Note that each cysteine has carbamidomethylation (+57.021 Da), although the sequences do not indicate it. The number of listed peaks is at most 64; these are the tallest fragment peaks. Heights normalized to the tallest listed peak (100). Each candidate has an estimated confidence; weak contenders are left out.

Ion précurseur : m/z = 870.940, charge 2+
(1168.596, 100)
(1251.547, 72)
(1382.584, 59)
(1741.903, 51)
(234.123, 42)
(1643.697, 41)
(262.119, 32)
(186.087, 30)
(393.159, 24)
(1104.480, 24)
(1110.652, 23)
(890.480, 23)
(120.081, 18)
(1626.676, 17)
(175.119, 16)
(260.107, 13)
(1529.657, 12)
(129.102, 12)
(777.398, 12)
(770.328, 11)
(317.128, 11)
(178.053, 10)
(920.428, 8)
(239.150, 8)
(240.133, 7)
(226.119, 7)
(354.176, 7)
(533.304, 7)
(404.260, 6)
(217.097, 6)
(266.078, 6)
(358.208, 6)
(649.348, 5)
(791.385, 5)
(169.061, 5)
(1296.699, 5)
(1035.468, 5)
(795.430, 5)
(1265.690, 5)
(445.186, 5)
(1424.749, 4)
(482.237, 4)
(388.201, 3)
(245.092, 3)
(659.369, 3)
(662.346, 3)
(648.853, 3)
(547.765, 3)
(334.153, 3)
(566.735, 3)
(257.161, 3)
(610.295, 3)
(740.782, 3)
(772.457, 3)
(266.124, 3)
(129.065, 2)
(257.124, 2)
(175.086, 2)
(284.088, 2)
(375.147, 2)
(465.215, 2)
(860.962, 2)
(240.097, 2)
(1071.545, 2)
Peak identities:
y10	1168.60
b2	186.09
immonium F	120.08
y1	175.12
b3	317.13
y3-NH3	358.21
b2-NH3	169.06
y11	1296.70
y7	795.43
b4	445.19
y12	1424.75
internal MQK	388.20
y11++	648.85
b11++	610.30
b8-NH3++	465.22
y9	1071.55
Matches: {"GQMQKPFETATFSLR": "confident"}
Modifications: none
Calculated monoisotopic mass: 1739.8665 Da
Share of listed intensity explained: 26%
Backbone bonds with an ion: 8 of 14
Observed mass: 1739.865 Da
Order not shown by the fragments: G1-Q2, F7-E8, T9-T11, F12-L14

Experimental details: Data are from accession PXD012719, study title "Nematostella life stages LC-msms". Sample species: Nematostella vectensis. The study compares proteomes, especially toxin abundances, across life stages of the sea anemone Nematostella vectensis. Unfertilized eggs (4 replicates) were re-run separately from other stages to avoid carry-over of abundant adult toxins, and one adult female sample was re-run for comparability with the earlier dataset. Proteolysis was carried out with trypsin. Measurements were performed with Q Exactive as the instrument. The peak lists were processed by MaxQuant, which moves fragments of known charge to their 1+ m/z.